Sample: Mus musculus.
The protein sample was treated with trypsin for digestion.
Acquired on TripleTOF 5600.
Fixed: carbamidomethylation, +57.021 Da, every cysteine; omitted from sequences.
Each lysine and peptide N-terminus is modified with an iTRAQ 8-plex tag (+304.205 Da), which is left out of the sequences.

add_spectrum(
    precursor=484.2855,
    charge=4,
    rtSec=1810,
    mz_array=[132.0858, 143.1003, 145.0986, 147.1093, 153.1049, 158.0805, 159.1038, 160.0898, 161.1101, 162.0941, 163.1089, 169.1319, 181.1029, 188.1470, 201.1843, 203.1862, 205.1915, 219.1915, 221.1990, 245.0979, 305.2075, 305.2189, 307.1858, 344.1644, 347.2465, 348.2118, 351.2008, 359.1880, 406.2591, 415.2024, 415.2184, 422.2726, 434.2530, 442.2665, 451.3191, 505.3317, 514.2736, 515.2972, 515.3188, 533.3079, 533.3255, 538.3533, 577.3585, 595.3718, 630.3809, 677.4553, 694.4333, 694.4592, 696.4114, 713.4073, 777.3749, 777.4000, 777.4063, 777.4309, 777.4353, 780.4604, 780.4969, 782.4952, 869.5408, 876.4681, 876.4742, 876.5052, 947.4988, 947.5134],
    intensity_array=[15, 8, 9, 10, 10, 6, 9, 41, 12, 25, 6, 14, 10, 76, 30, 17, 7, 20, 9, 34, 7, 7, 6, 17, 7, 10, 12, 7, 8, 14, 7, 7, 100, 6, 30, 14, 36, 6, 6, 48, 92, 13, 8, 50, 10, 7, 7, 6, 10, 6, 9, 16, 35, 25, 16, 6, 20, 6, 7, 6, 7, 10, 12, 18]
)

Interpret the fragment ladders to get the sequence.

Taking the precursor at m/z 484.2855 with its charge of 4+, we get a neutral mass of 1933.113 Da.

Stepping through the y ions from the C-terminus, beginning from water plus a proton (19.018):
y1 451.3191: +432.3013 = K(+304.21)
y2 538.3533: +87.0342 = S
y3 595.3718: +57.0185 = G
y4 694.4333: +99.0615 = V
Last y ion to MH+: 1239.69 = an unassigned stretch

b-ion ladder, read starting at the N-terminus, from a single proton (1.007):
b1 434.2530: +433.2457 = E with the terminal +304.21
b2 533.3255: +99.0725 = V
b3 630.3809: +97.0554 = P
b4 777.4063: +147.0254 = M(+15.99)
b5 876.4742: +99.0679 = V
b6 947.5134: +71.0392 = A

Between the cleavages of b 947.5134 and y 694.4333, by the precursor mass: 293.18 = an unassigned stretch

From these steps alone: EVPM(+15.99)VA[gap 293.18]VGSK.

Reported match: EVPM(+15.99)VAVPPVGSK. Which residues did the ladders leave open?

Gap 293.18 -> VPP (293.174)
Total: 1933.117 Da calculated, 1933.113 Da from the precursor.

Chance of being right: 99%
Annotated peaks: int VPM(+15.99) 344.16 | int PPVG 351.20 | a1 406.26 | int PM(+15.99)VA 415.20 | b1 434.25 | y1 451.32 | a2 505.33 | b2-H2O 515.32 | b2 533.33 | y2 538.35 | y3-H2O 577.36 | y3 595.37 | b3 630.38 | y4 694.43 | b4-CH4SO 713.41 | b4 777.41 | b5 876.47 | b6 947.51